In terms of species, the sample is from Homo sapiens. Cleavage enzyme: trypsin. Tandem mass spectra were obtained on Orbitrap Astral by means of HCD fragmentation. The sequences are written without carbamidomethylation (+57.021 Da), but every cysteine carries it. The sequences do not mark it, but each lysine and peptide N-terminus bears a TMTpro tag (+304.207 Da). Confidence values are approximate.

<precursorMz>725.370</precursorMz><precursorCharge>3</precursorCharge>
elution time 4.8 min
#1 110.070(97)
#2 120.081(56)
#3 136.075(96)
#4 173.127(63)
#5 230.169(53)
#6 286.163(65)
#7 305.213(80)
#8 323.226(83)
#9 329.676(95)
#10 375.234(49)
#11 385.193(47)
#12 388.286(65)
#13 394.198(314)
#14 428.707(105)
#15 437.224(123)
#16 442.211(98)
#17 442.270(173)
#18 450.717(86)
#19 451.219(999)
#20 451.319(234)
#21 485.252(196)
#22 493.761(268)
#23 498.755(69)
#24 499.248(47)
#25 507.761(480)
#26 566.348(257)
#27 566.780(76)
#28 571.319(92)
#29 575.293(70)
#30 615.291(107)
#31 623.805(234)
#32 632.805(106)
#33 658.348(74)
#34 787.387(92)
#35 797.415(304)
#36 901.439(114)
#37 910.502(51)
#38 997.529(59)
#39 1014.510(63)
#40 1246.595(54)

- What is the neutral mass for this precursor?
  Take the m/z, subtract 1.00728, multiply what remains by 3, and you get 2173.088 Da.

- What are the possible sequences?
  HESENLYSIACDK
Conf.: very strong

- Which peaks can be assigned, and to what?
  immonium H 110.070, immonium Y 136.075, b2²⁺ 286.163, cleaved tag 305.213, b3²⁺ 329.676, b4-H2O²⁺ 385.193, b4²⁺ 394.198, b5-H2O²⁺ 442.211, b1 442.270, b5²⁺ 451.219, y1 451.319, b6-H2O²⁺ 498.755, b6-NH3²⁺ 499.248, b6²⁺ 507.761, y2 566.348, b2 571.319, b8-H2O²⁺ 623.805, b8²⁺ 632.805, b3 658.348, b4 787.387, y4 797.415, b5 901.439, y5 910.502, y6 997.529, b6 1014.510, b8-H2O 1246.595

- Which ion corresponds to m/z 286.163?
  The annotation at m/z 286.163 is b2²⁺, which stands for the first 2 residues (HE), charge 2+.